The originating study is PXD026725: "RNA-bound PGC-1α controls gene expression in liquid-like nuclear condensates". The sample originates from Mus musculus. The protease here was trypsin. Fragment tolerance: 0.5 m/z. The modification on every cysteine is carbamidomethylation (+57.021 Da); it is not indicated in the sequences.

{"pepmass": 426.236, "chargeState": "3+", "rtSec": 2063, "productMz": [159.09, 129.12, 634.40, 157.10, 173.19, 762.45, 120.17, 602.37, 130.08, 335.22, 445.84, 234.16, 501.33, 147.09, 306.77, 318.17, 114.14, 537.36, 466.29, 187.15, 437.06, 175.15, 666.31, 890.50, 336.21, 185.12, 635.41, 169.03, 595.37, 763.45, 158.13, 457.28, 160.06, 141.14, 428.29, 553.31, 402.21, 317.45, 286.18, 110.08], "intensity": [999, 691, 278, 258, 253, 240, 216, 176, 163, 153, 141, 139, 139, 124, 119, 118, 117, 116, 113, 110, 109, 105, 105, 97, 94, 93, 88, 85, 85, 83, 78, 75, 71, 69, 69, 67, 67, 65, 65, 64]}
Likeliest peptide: SVSLKGAPAMTSK
Match confidence: secure, 99%
Modifications: none | Elemental formula: C54H97N15O18S | Calculated mass: 1275.6857 Da | Bond coverage: 10 of 12 | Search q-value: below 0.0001 | Precursor neutral mass: 1275.686 Da
Peak annotations: 159.09 a2; 129.12 y1-H2O; 634.40 y6; 762.45 y8; 335.22 y3; 445.84 y9++; 234.16 y2; 147.09 y1; 537.36 y5; 466.29 y4; 187.15 b2; 890.50 y9; 635.41 y6 isotope; 595.37 y12++; 763.45 y8 isotope